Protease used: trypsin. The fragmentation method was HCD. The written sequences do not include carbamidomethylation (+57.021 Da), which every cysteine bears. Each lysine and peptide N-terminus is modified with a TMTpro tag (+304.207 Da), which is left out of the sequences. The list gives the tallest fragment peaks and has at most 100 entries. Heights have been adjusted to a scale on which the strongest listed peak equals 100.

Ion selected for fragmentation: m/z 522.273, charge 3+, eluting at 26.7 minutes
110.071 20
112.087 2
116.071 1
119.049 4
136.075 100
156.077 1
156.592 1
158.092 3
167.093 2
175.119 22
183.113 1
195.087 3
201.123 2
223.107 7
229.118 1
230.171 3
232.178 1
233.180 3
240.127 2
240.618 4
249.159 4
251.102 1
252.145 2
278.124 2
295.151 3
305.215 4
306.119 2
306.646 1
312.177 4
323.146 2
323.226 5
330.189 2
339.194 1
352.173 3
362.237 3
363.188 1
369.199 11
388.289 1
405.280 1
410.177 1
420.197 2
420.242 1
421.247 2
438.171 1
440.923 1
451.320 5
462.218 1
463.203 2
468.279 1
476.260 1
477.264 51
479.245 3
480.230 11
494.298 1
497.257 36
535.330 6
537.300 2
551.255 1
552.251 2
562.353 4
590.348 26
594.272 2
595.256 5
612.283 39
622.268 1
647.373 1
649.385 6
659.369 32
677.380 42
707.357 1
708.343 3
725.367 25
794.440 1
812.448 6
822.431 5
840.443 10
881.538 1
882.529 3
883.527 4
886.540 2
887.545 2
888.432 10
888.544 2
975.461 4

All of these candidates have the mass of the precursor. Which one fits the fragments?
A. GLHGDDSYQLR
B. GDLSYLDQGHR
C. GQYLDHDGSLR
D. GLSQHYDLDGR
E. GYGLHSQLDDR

B, i.e. GDLSYLDQGHR.

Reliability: 99%
Peak assignments:
| m/z | ion |
|---|---|
| 110.071 | imm(H) |
| 112.087 | imm(R-NH3) |
| 136.075 | imm(Y) |
| 156.592 | y2++ |
| 158.092 | y1-NH3 |
| 167.093 | internal-GH-CO |
| 175.119 | y1 |
| 183.113 | internal-LS-H2O |
| 195.087 | internal-GH |
| 201.123 | internal-LS |
| 223.107 | internal-SY-CO |
| 229.118 | internal-DL |
| 240.618 | y4-NH3++ |
| 251.102 | internal-SY |
| 295.151 | y2-NH3 |
| 305.215 | cleaved tag |
| 306.646 | y5++ |
| 312.177 | y2 |
| 323.146 | internal-QGH |
| 352.173 | y3-NH3 |
| 362.237 | b1 |
| 363.188 | y6++ |
| 369.199 | y3 |
| 438.171 | internal-DQGH |
| 477.264 | b2 |
| 479.245 | y4-H2O |
| 480.230 | y4-NH3 |
| 497.257 | y4 |
| 562.353 | a3 |
| 590.348 | b3 |
| 594.272 | y5-H2O |
| 595.256 | y5-NH3 |
| 612.283 | y5 |
| 649.385 | a4 |
| 659.369 | b4-H2O |
| 677.380 | b4 |
| 707.357 | y6-H2O |
| 708.343 | y6-NH3 |
| 725.367 | y6 |
| 812.448 | a5 |
| 822.431 | b5-H2O |
| 840.443 | b5 |
| 888.432 | y7 |
| 975.461 | y8 |